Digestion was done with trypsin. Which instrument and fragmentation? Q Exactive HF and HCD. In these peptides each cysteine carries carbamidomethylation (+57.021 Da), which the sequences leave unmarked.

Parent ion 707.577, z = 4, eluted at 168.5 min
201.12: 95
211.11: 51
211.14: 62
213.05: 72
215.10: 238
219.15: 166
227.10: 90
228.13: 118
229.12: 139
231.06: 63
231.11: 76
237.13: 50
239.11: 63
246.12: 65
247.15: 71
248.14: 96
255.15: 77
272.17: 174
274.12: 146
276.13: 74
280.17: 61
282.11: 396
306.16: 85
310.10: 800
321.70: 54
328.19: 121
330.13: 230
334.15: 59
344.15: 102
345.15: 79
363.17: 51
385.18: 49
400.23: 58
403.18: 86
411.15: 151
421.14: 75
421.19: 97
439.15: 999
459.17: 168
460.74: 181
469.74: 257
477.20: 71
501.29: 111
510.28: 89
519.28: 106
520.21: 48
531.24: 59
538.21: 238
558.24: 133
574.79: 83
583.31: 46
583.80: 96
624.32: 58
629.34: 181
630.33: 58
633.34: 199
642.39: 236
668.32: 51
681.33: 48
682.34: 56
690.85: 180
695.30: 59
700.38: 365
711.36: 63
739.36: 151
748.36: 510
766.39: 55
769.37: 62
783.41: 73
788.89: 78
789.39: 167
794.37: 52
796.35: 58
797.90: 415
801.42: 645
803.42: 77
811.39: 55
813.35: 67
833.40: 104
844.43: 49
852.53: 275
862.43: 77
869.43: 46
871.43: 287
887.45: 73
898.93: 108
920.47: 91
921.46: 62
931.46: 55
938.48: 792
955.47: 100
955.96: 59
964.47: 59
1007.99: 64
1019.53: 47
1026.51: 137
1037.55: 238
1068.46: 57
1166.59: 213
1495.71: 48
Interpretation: DDPE(-18.01)VQFSWFVDDVEVHTAQTQPR (possible, 40%) / D(-18.01)DPEVQFSWFVDDVEVHTAQTQPR (unlikely, 25%) / DD(-18.01)PEVQFSWFVDDVEVHTAQTQPR (unlikely, 25%)
The site of the modification is ambiguous.
Fragment annotation (first sequence):
  201.12 internal VE-CO
  211.11 internal E(-18.01)V
  213.05 b2-H2O
  215.10 internal VD
  219.15 internal FV-CO
  228.13 internal VQ
  229.12 internal VE
  231.06 b2
  237.13 internal VH
  239.11 internal HT
  246.12 internal SW-CO
  247.15 internal FV
  248.14 internal QF-CO
  255.15 y2-NH3
  272.17 y2
  274.12 internal SW
  276.13 internal QF
  310.10 b3-H2O
  328.19 internal VEV
  330.13 internal VDD
  344.15 internal DVE
  345.15 internal QFS-H2O
  363.17 internal QFS
  400.23 y3
  403.18 internal FSW-H2O
  411.15 a4
  421.14 b4-H2O
  421.19 internal FSW
  439.15 b4
  459.17 internal DDVE
  460.74 y8-H2O 2+
  469.74 y8 2+
  477.20 internal FVDD
  519.28 y9 2+
  520.21 b5-H2O
  538.21 b5
  574.79 y10-H2O 2+
  583.80 y10 2+
  629.34 y5
  633.34 y11 2+
  682.34 y12-NH3 2+
  690.85 y12 2+
  700.38 y6
  739.36 y13-H2O 2+
  748.36 y13 2+
  783.41 y7-H2O
  788.89 y14-H2O 2+
  789.39 y14-NH3 2+
  797.90 y14 2+
  801.42 y7
  813.35 b7
  862.43 y15-H2O 2+
  871.43 y15 2+
  920.47 y8-H2O
  921.46 y8-NH3
  938.48 y8
  955.47 y16-H2O 2+
  955.96 y16-NH3 2+
  964.47 y16 2+
  1007.99 y17 2+
  1019.53 y9-H2O
  1037.55 y9
  1166.59 y10
  1495.71 y13